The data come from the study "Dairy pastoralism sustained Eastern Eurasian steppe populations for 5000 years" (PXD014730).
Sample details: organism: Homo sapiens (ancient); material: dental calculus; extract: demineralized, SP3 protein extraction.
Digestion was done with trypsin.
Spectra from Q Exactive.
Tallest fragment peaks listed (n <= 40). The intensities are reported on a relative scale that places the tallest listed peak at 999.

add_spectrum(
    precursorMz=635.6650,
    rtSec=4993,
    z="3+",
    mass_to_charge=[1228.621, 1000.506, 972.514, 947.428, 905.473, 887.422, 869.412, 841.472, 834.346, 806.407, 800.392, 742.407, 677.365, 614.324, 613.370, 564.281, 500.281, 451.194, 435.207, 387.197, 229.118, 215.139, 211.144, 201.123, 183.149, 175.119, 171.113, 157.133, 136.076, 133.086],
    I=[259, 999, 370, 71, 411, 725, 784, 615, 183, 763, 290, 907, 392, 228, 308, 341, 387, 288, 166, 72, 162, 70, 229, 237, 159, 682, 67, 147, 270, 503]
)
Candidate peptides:
* RGQ[Deamidated]GLTGESLVELLEM[Oxidation]R - probable, 90%
Chemical formula: C79H137N23O29S | Intensity explained: 86% | Backbone bonds with an ion: 9 of 16 | Measured neutral mass: 1903.973 Da | Order taken from the database: R1-T6, G7-E8, E15-M16
Marked peaks: y1 at 175.119 | y3 at 451.194 | y4 at 564.281 | y5 at 677.365 | y6 at 806.407 | y7 at 905.473 | b6 at 614.324 | b8 at 800.392 | b9 at 887.422 | b10 at 1000.506 | b12 at 1228.621 | y3-CH4SO at 387.197 | y4-CH4SO at 500.281 | y5-CH4SO at 613.370 | y6-CH4SO at 742.407 | y7-CH4SO at 841.472 | b9-H2O at 869.412 | b9-H2O 2+ at 435.207 | a10 at 972.514 | internal GL at 171.113 | internal SL at 201.123 | internal LT at 215.139 | internal VE at 229.118